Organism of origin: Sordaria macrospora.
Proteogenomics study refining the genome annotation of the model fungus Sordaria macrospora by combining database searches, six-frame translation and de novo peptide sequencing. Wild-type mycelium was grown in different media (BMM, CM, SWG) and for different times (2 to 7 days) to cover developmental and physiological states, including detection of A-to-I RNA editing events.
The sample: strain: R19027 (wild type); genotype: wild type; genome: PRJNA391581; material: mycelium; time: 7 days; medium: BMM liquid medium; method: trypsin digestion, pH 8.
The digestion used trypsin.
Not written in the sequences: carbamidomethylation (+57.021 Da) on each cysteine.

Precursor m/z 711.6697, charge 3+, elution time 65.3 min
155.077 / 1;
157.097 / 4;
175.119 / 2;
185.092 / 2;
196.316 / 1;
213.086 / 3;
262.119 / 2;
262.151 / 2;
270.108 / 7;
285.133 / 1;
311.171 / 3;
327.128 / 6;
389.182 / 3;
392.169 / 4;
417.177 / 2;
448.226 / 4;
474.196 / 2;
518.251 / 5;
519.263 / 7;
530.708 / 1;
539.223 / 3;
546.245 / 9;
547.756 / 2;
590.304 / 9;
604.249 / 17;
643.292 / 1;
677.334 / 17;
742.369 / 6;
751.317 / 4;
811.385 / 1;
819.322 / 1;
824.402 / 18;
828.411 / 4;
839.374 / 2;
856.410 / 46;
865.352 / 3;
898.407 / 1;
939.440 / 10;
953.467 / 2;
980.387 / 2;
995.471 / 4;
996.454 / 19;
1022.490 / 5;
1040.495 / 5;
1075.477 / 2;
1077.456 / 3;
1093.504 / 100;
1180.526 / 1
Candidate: FNFHPVNPSPGDFSAAWSR, secure, 99%
Molecular formula: C99H133N27O27
Calculated mass: 2131.9864 Da
Intensity explained: 82%
Cleavages seen: 16 of 18
Protein match: tyrosinase (SMACR_01459, A0A8S8ZTB1)
Residues: 264-282
Neutral mass: 2131.987 Da
Residues the ladder does not order: F1-N2, F3-H4
Ion assignments: internal PS-CO (157.097), y1 (175.119), internal PS (185.092), b2 (262.119), y2 (262.151), internal PGD (270.108), internal FH (285.133), internal PVN (311.171), internal PGDF (417.177), y3 (448.226), a4 (518.251), y4 (519.263), b4 (546.245), y5 (590.304), b5 (643.292), y6 (677.334), b6 (742.369), y7 (824.402), a7 (828.411), b7-NH3 (839.374), b7 (856.410), y8 (939.440), b8 (953.467), y9 (996.454), b9-H2O (1022.490), b9 (1040.495), y10-H2O (1075.477), y10 (1093.504), y11 (1180.526)